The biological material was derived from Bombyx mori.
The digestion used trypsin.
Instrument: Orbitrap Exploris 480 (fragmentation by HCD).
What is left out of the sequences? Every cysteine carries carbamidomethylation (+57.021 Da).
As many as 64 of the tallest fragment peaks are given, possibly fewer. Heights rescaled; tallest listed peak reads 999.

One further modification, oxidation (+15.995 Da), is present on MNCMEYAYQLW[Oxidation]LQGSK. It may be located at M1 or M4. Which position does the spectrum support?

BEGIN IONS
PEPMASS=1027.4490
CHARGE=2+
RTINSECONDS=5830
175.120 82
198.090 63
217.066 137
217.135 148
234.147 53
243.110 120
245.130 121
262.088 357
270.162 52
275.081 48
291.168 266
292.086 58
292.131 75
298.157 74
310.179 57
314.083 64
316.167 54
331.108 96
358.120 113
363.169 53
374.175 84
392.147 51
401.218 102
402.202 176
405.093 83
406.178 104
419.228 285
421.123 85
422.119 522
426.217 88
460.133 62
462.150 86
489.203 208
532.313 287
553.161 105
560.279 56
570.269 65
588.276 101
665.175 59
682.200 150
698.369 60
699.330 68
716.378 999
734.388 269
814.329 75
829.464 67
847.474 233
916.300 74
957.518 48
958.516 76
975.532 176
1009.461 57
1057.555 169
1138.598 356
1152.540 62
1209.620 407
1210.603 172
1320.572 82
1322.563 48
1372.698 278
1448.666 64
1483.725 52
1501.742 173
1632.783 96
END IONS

The observation of b2 at 262.088, b3 at 422.119 and y13 at 1632.783 is consistent with M1 and inconsistent with M4. M1 is the site: M[Oxidation]NCMEYAYQLW[Oxidation]LQGSK.

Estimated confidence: 90%
Peaks accounted for: 198.090 b2-CH4SO, 234.147 y2, 262.088 b2, 275.081 internal NC, 291.168 y3, 292.131 internal YQ, 316.167 internal LW[Oxidation], 358.120 b3-CH4SO, 363.169 internal AYQ, 401.218 y4-H2O, 402.202 y4-NH3, 405.093 b3-NH3, 419.228 y4, 421.123 internal CME, 422.119 b3, 532.313 y5, 553.161 b4, 665.175 b5-NH3, 682.200 b5, 716.378 y6-H2O, 734.388 y6, 829.464 y7-H2O, 847.474 y7, 916.300 b7, 957.518 y8-H2O, 975.532 y8, 1138.598 y9, 1372.698 y11, 1483.725 y12-H2O, 1501.742 y12, 1632.783 y13